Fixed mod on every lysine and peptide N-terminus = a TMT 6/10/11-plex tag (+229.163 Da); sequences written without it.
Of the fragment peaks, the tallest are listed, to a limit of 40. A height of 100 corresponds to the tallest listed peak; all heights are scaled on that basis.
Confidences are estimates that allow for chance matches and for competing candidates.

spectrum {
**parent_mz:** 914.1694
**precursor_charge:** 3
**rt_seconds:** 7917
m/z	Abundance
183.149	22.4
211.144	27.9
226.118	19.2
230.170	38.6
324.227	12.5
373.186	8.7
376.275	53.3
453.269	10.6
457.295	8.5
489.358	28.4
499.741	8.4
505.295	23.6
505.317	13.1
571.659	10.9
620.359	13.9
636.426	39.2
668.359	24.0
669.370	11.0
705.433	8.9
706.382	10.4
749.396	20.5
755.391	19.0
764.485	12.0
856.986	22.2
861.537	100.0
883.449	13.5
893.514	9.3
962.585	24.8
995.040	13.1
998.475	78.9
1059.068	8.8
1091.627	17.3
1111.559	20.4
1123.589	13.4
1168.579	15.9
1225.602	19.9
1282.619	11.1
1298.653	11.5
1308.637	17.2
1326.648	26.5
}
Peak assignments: {"183.149": "internal-PL-CO", "211.144": "internal-PL", "226.118": "internal-PQ", "230.170": "intact tag", "324.227": "internal-PLL", "373.186": "internal-PQF", "376.275": "y1+", "453.269": "internal-PLLE", "489.358": "y2+", "505.295": "b2+", "636.426": "y3+", "668.359": "b3+", "755.391": "b4+", "764.485": "y4+", "861.537": "y5+", "883.449": "b5+", "962.585": "y6+", "998.475": "b6+", "1091.627": "y7+", "1111.559": "b7+", "1168.579": "b8+", "1225.602": "b9+", "1298.653": "a10+", "1308.637": "b10-H2O+", "1326.648": "b10+"}
First choice: FQYSQDLGGTPLLETPQFLK
Estimated probability: 0.99
Runners-up: none
Theoretical neutral mass: 2739.4889 Da
Mass error: -0.9 ppm
Explained intensity: 79%
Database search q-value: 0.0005
Neutral mass: 2739.486 Da
Stretches of unproven order: F1-Q2, P11-L13

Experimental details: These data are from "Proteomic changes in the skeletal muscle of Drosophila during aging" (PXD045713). The sample originates from Drosophila melanogaster. Conditions of this sample: run type: fraction series; strain: w1118; material: thorax (skeletal muscle), male; mixed conditions: age 1 week and 8 weeks; fraction: 2. Protein cleavage by trypsin. Spectra from Orbitrap Fusion, fragmentation method HCD.